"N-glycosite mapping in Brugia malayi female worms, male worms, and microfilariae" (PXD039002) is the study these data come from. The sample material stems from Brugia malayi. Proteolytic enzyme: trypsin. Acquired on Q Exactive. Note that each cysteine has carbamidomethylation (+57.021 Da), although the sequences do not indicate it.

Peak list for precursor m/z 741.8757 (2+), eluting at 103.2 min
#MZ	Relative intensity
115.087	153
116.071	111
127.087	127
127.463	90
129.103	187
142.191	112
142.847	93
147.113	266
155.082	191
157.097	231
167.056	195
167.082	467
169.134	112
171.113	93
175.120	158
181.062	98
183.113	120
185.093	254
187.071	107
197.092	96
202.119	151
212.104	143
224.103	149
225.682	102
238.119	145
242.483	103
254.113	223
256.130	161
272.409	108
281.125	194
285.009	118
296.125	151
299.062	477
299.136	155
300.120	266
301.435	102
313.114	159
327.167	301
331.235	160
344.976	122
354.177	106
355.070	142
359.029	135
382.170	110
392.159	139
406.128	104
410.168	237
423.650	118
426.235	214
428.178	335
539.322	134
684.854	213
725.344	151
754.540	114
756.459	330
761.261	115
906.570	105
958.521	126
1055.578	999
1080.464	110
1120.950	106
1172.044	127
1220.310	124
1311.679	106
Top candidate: GGPSEPSDPSAAVIAK
Certainty: confident, 99%
Modifications: none
Molecular formula: C63H103N17O24
Monoisotopic mass: 1481.7362 Da
Precursor error: +0.4 ppm
Matched intensity: 41%
From protein: non-specific serine/threonine protein kinase (bma-unc-22, A0A0K0JSP5)
Order not fixed by the main ion series: S7-D8, P9-V13, I14-A15
Assignments: 147.113 [y1], 331.235 [y3], 756.459 [y8], 958.521 [y10], 1055.578 [y11], 684.854 [y14 2+], 212.104 [b3], 299.136 [b4], 428.178 [b5], 129.103 [y1-H2O], 281.125 [b4-H2O], 410.168 [b5-H2O], 238.119 [int PSA-H2O], 256.130 [int PSA], 300.120 [int PSD], 327.167 [int PSAA], 426.235 [int PSAAV], 539.322 [int PSAAVI]